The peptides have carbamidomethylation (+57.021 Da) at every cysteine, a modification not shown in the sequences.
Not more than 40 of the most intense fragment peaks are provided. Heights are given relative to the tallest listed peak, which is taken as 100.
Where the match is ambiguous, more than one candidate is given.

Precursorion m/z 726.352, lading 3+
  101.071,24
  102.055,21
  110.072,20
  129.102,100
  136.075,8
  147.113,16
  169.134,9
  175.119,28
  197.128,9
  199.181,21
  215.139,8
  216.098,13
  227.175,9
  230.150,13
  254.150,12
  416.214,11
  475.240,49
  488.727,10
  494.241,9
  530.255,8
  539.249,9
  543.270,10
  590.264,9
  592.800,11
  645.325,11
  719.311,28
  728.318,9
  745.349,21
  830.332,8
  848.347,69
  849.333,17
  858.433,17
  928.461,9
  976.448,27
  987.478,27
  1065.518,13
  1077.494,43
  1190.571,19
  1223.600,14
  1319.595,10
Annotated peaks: 101.071 -> imm. Q; 102.055 -> imm. E; 175.119 -> y1; 197.128 -> internal-IT-H2O; 215.139 -> internal-IT; 216.098 -> internal-SQ; 230.150 -> internal-TK; 475.240 -> y3; 488.727 -> y7²⁺; 494.241 -> b9²⁺; 530.255 -> b5; 539.249 -> y8²⁺; 590.264 -> y4; 592.800 -> b11-NH3²⁺; 719.311 -> y5; 728.318 -> b7-NH3; 745.349 -> b7; 830.332 -> y6-H2O; 848.347 -> y6; 858.433 -> b8; 976.448 -> y7; 987.478 -> b9; 1077.494 -> y8; 1190.571 -> y9
Possible peptides:
* KGESQTNIEITKEEDWNR	99%
Elemental formula: C91H145N27O35 | Calculated mass: 2176.0396 Da | Matched intensity: 63% | Cleavages seen: 11 of 17 | Protein's organism: Neurospora crassa | Precursor neutral mass: 2176.034 Da | Order not shown by the fragments: K1-Q5, T6-N7, W16-N17

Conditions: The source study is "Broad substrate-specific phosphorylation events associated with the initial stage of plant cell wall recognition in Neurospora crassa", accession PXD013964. Biological source: Neurospora crassa. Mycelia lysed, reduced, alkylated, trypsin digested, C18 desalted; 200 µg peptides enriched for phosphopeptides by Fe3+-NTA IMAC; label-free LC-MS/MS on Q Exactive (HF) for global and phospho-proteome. Recorded for this sample: strain: FGSC 2489; genotype: wild type; medium: Vogel's salts, pre-grown on 2% sucrose; treatment: glucomannodextrins; dose: 2 mM; time: 2 minute. The peptides come from proteins digested with trypsin.